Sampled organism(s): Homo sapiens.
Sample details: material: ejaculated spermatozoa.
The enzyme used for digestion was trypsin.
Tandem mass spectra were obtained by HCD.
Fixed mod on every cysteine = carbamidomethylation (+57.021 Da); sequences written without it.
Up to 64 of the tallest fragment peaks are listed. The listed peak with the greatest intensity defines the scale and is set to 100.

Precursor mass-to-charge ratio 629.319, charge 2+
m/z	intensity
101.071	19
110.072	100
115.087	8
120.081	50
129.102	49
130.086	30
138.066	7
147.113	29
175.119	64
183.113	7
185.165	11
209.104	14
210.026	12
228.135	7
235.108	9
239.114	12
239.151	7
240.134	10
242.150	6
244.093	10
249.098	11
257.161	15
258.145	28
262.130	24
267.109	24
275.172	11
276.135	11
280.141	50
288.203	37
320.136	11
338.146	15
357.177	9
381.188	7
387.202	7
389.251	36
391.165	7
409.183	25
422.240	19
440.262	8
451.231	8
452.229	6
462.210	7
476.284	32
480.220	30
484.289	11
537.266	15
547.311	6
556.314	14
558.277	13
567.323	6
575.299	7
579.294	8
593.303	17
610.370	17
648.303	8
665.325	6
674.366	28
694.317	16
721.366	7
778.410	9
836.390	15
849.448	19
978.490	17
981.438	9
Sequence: AAHEALQDFQK
Estimated probability: 0.90
Modified residues: none
Elemental formula: C55H84N16O18
Calculated monoisotopic mass: 1256.6149 Da
Intensity explained: 67%
Protein: Dynein axonemal heavy chain 8 (DNAH8, Q96JB1)
Residues: 999-1009
Species: Homo sapiens
Precursor neutral mass: 1256.623 Da
Order not fixed by the main ion series: none
Peak assignments: 147.113 = y1; 275.172 = y2; 422.240 = y3; 537.266 = y4; 665.325 = y5; 778.410 = y6; 849.448 = y7; 978.490 = y8; 558.277 = y9++; 280.141 = b3; 409.183 = b4; 480.220 = b5; 593.303 = b6; 721.366 = b7; 836.390 = b8; 129.102 = y1-H2O; 130.086 = y1-NH3; 257.161 = y2-H2O; 258.145 = y2-NH3; 648.303 = y5-NH3; 262.130 = b3-H2O; 462.210 = b5-H2O; 575.299 = b6-H2O; 115.087 = a2; 381.188 = a4; 452.229 = a5; 209.104 = internal-AH; 239.114 = internal-HE-CO; 242.150 = internal-LQ; 244.093 = internal-QD; 249.098 = internal-HE-H2O; 267.109 = internal-HE; 276.135 = internal-FQ; 320.136 = internal-AHE-H2O; 338.146 = internal-AHE; 357.177 = internal-LQD; 451.231 = internal-HEAL; 101.071 = Q immonium; 110.072 = H immonium; 120.081 = F immonium